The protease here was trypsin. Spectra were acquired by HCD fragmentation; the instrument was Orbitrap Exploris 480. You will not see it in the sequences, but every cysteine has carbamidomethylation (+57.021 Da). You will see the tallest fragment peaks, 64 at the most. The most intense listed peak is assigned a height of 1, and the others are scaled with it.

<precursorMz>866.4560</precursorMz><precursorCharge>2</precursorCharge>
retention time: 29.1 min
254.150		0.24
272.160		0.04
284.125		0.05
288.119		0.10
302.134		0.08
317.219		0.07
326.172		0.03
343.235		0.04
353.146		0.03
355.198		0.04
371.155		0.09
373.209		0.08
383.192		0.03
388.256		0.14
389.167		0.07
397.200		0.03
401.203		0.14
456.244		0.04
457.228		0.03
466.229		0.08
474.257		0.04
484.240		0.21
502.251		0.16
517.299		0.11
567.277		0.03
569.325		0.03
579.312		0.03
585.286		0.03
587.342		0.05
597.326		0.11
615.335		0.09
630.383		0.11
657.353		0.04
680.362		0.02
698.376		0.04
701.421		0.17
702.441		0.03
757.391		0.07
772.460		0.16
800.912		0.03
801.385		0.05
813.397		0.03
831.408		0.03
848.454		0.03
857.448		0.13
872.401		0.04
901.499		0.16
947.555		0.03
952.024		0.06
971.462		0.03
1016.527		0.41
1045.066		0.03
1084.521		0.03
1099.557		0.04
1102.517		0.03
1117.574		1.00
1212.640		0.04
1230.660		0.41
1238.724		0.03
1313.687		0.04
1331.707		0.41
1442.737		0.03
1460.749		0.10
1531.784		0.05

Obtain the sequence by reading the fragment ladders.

The precursor has m/z 866.4560 and charge 2+, which gives a neutral mass of 1730.897 Da.

y series, reading in from the C-terminus, initial value water plus a proton (19.018):
y ion 317.219: +298.201 = an unread stretch
y ion 388.256: +71.037 = A
y ion 517.299: +129.043 = E
y ion 630.383: +113.084 = L/I
y ion 701.421: +71.038 = A
y ion 772.460: +71.039 = A
y ion 901.499: +129.039 = E
y ion 1016.527: +115.028 = D
y ion 1117.574: +101.047 = T
y ion 1230.660: +113.086 = L/I
y ion 1331.707: +101.047 = T
y ion 1460.749: +129.042 = E
y ion 1531.784: +71.035 = A
Difference between MH+ and the last y ion: 200.12 = a gap that could be L/I + S, or T + V

b ions in order from the N-terminus, measured from a proton (1.007):
b ion 272.160: +271.153 = an unread stretch
b ion 401.203: +129.043 = E
b ion 502.251: +101.048 = T
b ion 615.335: +113.084 = L/I
b ion 831.408: +216.073 = a gap that could be D + T, or E + S

These steps get as far as <gap 200.12>AETLTDEAALEA<gap 298.201>, leaving the gaps open. Leu and Ile weigh the same, so both are written L.

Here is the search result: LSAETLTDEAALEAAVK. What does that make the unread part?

LS weighs 200.116, for the gap of 200.12.
AVK weighs 298.200, for the gap of 298.201.
Whole peptide: calculated 1730.894 Da, measured 1730.897.

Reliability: 99%
Labelled peaks: b3-H2O at 254.150 | b3 at 272.160 | int. AET-H2O at 284.125 | int. SAE at 288.119 | int. AET at 302.134 | y3 at 317.219 | a4 at 373.209 | b4-H2O at 383.192 | y4 at 388.256 | int. SAET at 389.167 | b4 at 401.203 | a5 at 474.257 | b5-H2O at 484.240 | b5 at 502.251 | y5 at 517.299 | a6 at 587.342 | b6-H2O at 597.326 | b6 at 615.335 | y6 at 630.383 | y13-H2O++ at 657.353 | b7-H2O at 698.376 | y7 at 701.421 | y15-H2O++ at 757.391 | y8 at 772.460 | y16-H2O++ at 800.912 | b8-H2O at 813.397 | b8 at 831.408 | precursor-H2O++ at 857.448 | y9 at 901.499 | y10 at 1016.527 | b11-H2O at 1084.521 | y11-H2O at 1099.557 | y11 at 1117.574 | y12-H2O at 1212.640 | y12 at 1230.660 | y13-H2O at 1313.687 | y13 at 1331.707 | y14-H2O at 1442.737 | y14 at 1460.749 | y15 at 1531.784